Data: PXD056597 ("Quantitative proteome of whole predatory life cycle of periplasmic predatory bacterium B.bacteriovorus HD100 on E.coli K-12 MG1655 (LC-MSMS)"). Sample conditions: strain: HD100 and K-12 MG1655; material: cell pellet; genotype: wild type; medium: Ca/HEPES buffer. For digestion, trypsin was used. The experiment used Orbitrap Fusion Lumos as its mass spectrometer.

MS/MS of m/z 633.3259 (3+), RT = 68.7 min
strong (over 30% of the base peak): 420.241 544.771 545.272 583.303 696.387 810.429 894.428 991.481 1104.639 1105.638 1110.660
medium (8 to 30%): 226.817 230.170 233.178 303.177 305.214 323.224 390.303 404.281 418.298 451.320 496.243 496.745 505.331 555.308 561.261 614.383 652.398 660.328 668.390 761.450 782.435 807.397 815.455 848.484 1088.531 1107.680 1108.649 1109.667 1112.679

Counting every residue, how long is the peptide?
13 amino acid residues.

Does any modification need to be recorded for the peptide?
Yep: a TMTpro tag on the N-terminus.

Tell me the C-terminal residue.
Arginine, symbol R.

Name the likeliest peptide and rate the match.
* [TMTpro]-DYINPPSFVEEQR (0.99)

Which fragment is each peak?
303.177 → y_2
305.214 → cleaved tag
420.241 → b_1
496.243 → y_8²⁺
496.745 → y_8²⁺ iso1
544.771 → y_9²⁺
545.272 → y_9²⁺ iso1
555.308 → a_2
561.261 → y_4
583.303 → b_2
660.328 → y_5
668.390 → a_3
696.387 → b_3
782.435 → a_4
807.397 → y_6
810.429 → b_4
894.428 → y_7
991.481 → y_8
1088.531 → y_9

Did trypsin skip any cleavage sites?
Missed cleavages: none.

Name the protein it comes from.
Putative sporulation protein R (Bd0231, Q6MR68), residues 198 to 210.

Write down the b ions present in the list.
b1, b2, b3 and b4.